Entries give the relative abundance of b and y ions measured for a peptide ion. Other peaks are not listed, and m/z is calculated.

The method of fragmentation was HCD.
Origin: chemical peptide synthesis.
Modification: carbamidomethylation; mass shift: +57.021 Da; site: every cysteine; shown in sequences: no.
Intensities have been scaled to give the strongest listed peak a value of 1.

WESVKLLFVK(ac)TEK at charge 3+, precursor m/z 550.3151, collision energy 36
147.113 [0.200](y1) 276.155 [0.120](y2)
316.129 [0.120](b2) 377.203 [0.430](y3)
397.226 [0.040](y6 2+) 403.161 [0.030](b3)
547.309 [0.740](y4) 574.358 [0.200](y9 2+)
646.377 [0.580](y5) 667.408 [0.070](y11 2+)
731.929 [0.120](y12 2+) 743.409 [0.070](b6)
793.445 [1.000](y6) 856.493 [0.030](b7)
906.529 [0.760](y7) 1019.614 [0.570](y8)
1147.708 [0.160](y9)

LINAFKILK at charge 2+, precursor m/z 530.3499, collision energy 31
147.113 [0.090](y1) 227.175 [0.200](b2)
260.197 [0.070](y2) 341.218 [0.080](b3)
360.244 [0.020](y6 2+) 373.281 [0.040](y3)
412.255 [0.030](b4) 417.266 [0.150](y7 2+)
473.808 [0.140](y8 2+) 501.376 [0.050](y4)
559.324 [0.020](b5) 648.444 [0.150](y5)
687.419 [0.140](b6) 719.481 [0.180](y6)
800.503 [0.090](b7) 833.524 [1.000](y7)
913.587 [0.040](b8) 946.608 [0.070](y8)

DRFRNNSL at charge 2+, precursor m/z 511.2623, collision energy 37
132.102 [0.160](y1) 219.134 [0.190](y2)
272.135 [0.130](b2) 288.156 [0.130](b4 2+)
345.178 [0.150](b5 2+) 402.199 [0.120](b6 2+)
419.204 [0.060](b3) 445.715 [0.190](b7 2+)
453.749 [1.000](y7 2+) 575.305 [0.050](b4)
603.321 [0.070](y5) 689.348 [0.060](b5)
750.389 [0.310](y6) 803.391 [0.010](b6)

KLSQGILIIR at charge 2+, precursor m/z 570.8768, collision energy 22
175.119 [0.221](y1) 242.186 [0.349](b2)
288.203 [0.093](y2) 329.218 [0.093](b3)
401.287 [0.081](y3) 406.771 [0.012](y7 2+)
450.287 [0.023](y8 2+) 457.277 [0.058](b4)
506.829 [0.093](y9 2+) 514.298 [0.023](b5)
514.371 [0.116](y4) 684.477 [0.302](y6)
740.466 [0.058](b7) 812.535 [0.140](y7)
853.551 [0.093](b8) 899.567 [1.000](y8)
966.635 [0.116](b9) 1012.651 [0.628](y9)

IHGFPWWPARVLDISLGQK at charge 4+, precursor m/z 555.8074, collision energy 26
251.150 [0.020](b2) 332.193 [0.020](y3)
369.690 [0.030](b6 2+) 432.926 [0.140](y12 3+)
445.277 [0.010](y4) 455.240 [0.060](b4)
462.729 [0.050](b7 2+) 494.952 [0.020](y13 3+)
532.309 [0.030](y5) 552.293 [0.030](b5)
600.359 [0.030](y11 2+) 645.393 [0.020](y6)
648.885 [1.000](y12 2+) 738.372 [0.210](b6)
741.925 [0.080](y13 2+) 788.415 [0.010](b13 2+)
924.452 [0.140](b7)

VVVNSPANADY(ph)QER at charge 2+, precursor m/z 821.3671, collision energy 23
175.119 [0.020](y1) 199.144 [0.290](b2)
298.213 [0.150](b3) 304.162 [0.010](y2)
412.255 [0.140](b4) 432.220 [0.040](y3)
499.287 [0.300](b5) 572.227 [0.340](y9 2+)
615.743 [0.200](y10 2+) 667.377 [0.040](b7)
672.764 [0.310](y11 2+) 675.250 [0.060](y4)
722.299 [0.660](y12 2+) 771.833 [0.040](y13 2+)
781.420 [0.030](b8) 790.277 [0.120](y5)
852.457 [0.020](b9) 861.314 [0.140](y6)
967.484 [0.010](b10) 975.357 [0.130](y7)
1046.394 [0.070](y8) 1143.447 [1.000](y9)
1230.479 [0.300](y10) 1344.522 [0.250](y11)
1443.590 [0.080](y12)

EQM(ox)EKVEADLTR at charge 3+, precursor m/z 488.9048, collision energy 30
175.119 [0.150](y1) 195.129 [0.030](y3 2+)
252.642 [0.020](y4 2+) 258.108 [0.050](b2)
276.167 [0.370](y2) 288.161 [0.030](y5 2+)
389.251 [0.620](y3) 466.264 [0.200](y8 2+)
504.278 [0.770](y4) 530.785 [0.090](y9 2+)
575.315 [1.000](y5) 604.303 [0.610](y10 2+)
668.332 [0.040](y11 2+) 704.357 [0.680](y6)
761.350 [0.030](b6) 803.426 [0.240](y7)
931.521 [0.040](y8)

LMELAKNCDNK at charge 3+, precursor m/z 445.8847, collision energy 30
147.113 [0.360](y1) 245.132 [0.350](b2)
261.156 [1.000](y2) 374.174 [0.280](b3)
376.183 [0.110](y3) 389.679 [0.210](y6 2+)
425.198 [0.410](y7 2+) 481.740 [0.640](y8 2+)
536.213 [0.230](y4) 546.261 [0.830](y9 2+)
611.781 [0.870](y10 2+) 650.256 [0.750](y5)
778.351 [0.500](y6) 849.388 [0.750](y7)
962.472 [0.290](y8) 1091.515 [0.080](y9)

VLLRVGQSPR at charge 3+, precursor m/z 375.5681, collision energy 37
175.119 [0.360](y1) 213.160 [0.080](b2)
272.172 [0.200](y2) 359.204 [0.120](y3)
400.230 [0.160](y7 2+) 456.772 [1.000](y8 2+)
482.345 [0.020](b4) 487.262 [0.060](y4)
513.314 [0.780](y9 2+) 544.284 [0.480](y5)
643.352 [0.570](y6)

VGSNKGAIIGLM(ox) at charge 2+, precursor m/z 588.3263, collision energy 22
157.097 [0.020](b2) 166.053 [1.000](y1)
244.129 [0.010](b3) 279.137 [0.220](y2)
336.159 [0.760](y3) 358.172 [0.020](b4)
449.243 [0.560](y4) 486.267 [0.070](b5)
505.803 [0.100](b11 2+) 510.281 [0.050](y10 2+)
538.792 [0.030](y11 2+) 543.289 [0.020](b6)
562.327 [0.120](y5) 614.326 [0.150](b7)
690.385 [0.060](y7) 727.410 [0.480](b8)
818.480 [0.020](y8) 840.494 [0.950](b9)
897.515 [0.340](b10) 932.523 [0.020](y9)
1010.599 [0.720](b11) 1019.555 [0.030](y10)
1076.577 [0.060](y11)

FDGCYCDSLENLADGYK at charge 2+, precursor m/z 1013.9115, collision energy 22
147.113 [0.350](y1) 263.103 [0.120](b2)
310.176 [0.140](y2) 320.124 [0.140](b3)
367.198 [0.890](y3) 480.155 [0.640](b4)
482.225 [0.800](y4) 553.262 [1.000](y5)
555.277 [0.020](y10 2+) 643.218 [0.450](b5)
666.346 [0.360](y6) 692.806 [0.030](y12 2+)
774.338 [0.140](y13 2+) 780.389 [0.810](y7)
803.249 [0.270](b6) 854.353 [0.190](y14 2+)
882.864 [0.670](y15 2+) 909.431 [0.840](y8)
918.276 [0.420](b7) 940.377 [0.110](y16 2+)
1022.515 [0.430](y9) 1109.547 [0.620](y10)
1118.392 [0.200](b9) 1224.574 [0.710](y11)
1247.434 [0.220](b10) 1361.477 [0.090](b11)
1384.605 [0.970](y12) 1474.561 [0.190](b12)
1545.599 [0.110](b13) 1547.668 [0.550](y13)
1660.625 [0.140](b14) 1707.699 [0.020](y14)
1717.647 [0.030](b15) 1764.720 [0.040](y15)
1880.710 [0.060](b16)

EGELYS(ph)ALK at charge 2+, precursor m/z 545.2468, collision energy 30
147.113 [1.000](y1) 187.071 [0.320](b2)
260.197 [0.500](y2) 316.114 [0.340](b3)
331.234 [0.200](y3) 387.694 [0.190](y6 2+)
498.232 [0.910](y4) 661.296 [0.650](y5)
774.380 [0.550](y6) 903.422 [0.190](y7)